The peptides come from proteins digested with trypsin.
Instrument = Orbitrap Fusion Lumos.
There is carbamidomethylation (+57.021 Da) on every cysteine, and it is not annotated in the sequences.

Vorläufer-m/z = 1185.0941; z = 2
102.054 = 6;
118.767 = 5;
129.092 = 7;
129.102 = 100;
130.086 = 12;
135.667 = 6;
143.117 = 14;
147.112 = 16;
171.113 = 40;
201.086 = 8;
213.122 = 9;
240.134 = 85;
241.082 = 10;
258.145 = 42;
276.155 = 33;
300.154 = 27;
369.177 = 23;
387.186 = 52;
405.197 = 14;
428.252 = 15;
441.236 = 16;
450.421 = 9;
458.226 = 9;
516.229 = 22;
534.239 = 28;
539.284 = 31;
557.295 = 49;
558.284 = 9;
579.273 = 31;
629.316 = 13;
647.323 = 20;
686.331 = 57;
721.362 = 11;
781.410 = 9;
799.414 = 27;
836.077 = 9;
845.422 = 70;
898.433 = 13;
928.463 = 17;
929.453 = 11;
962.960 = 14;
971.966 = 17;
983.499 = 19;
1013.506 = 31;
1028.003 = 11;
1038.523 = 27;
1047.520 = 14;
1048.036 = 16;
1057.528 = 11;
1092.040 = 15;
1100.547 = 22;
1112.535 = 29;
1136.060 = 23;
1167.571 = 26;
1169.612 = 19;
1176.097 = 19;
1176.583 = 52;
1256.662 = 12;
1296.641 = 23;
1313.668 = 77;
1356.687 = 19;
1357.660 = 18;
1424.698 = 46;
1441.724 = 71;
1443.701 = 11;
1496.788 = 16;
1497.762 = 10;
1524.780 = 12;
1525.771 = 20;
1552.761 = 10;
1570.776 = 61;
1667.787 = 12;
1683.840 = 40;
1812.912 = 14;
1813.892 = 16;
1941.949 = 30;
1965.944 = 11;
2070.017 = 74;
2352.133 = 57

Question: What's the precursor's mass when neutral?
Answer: Mass (neutral) 2368.174 Da, computed as (m/z − 1.00728) × 2.

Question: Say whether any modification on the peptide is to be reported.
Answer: None to report.

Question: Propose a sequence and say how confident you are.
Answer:
1. VAEKEELEQGSRPAPTLEEEK (99%)

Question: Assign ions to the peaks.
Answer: y1 (147.112); y2 (276.155); y3 (405.197); y4 (534.239); y5 (647.323); y7 (845.422); y9 (1013.506); y10 (1169.612); y11 (1256.662); y12 (1313.668); y13 (1441.724); y13++ (721.362); y14 (1570.776); y15 (1683.840); y16 (1812.912); y17 (1941.949); y18 (2070.017); b2 (171.113); b3 (300.154); b4 (428.252); b5 (557.295); b6 (686.331); b7 (799.414); b8 (928.463); b12 (1356.687); b14 (1524.780); b19++ (1047.520); y1-H2O (129.102); y1-NH3 (130.086); y2-H2O (258.145); y3-H2O (387.186); y4-H2O (516.229); y5-H2O (629.316); y12-NH3 (1296.641); y13-NH3 (1424.698); y14-H2O (1552.761); y16-NH3++ (898.433); y17-NH3++ (962.960); b5-H2O (539.284); b7-H2O (781.410); b9-H2O (1038.523); a2 (143.117); prec-H2O++ (1176.097); prec-NH3++ (1176.583); internal-AE (201.086); internal-PTLE (441.236); internal-AEKE (458.226); imm(E) (102.054); b14 isotope (1525.771)

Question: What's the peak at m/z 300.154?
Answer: m/z 300.154 is b3: the first 3 residues (VAE), charge 1+.

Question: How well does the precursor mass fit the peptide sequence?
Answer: Expected m/z 1185.0952; deviation -0.9 ppm.